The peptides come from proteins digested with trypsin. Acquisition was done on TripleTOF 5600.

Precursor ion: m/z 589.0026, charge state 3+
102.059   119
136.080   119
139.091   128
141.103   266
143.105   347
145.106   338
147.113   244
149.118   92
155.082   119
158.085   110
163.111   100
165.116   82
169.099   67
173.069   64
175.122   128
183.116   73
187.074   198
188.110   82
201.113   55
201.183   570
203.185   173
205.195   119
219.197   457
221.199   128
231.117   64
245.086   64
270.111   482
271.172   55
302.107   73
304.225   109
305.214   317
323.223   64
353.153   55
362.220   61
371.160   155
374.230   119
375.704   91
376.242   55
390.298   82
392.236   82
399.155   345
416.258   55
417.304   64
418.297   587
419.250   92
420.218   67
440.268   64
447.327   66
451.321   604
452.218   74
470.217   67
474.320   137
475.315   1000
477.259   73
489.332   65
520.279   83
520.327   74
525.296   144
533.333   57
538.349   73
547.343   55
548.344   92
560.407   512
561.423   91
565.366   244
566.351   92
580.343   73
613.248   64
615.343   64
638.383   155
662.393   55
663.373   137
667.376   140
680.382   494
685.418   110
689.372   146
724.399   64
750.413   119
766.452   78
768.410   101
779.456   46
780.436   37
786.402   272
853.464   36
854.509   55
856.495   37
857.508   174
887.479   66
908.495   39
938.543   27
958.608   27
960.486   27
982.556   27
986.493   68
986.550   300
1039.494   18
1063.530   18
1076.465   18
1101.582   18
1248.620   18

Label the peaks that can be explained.
270.111 → int. PGD
305.214 → intact tag
390.298 → a1
418.297 → b1
447.327 → a2
451.321 → y1
475.315 → b2
548.344 → y2-NH3
560.407 → a3
565.366 → y2
613.248 → int. PGDEVD
663.373 → y3-NH3
680.382 → y3
779.456 → y4
857.508 → b6
908.495 → y5
986.550 → b7
1063.530 → y7-NH3

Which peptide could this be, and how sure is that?
(+304.21)-LGLPGDEVDNK(+304.21) (confident)

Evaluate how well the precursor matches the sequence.
The error is -1.1 ppm, given a calculated m/z of 589.0032.

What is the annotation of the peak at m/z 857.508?
m/z 857.508 is labelled b6, which refers to the first 6 residues (LGLPGD), charge 1+.

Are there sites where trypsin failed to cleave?
Zero missed sites.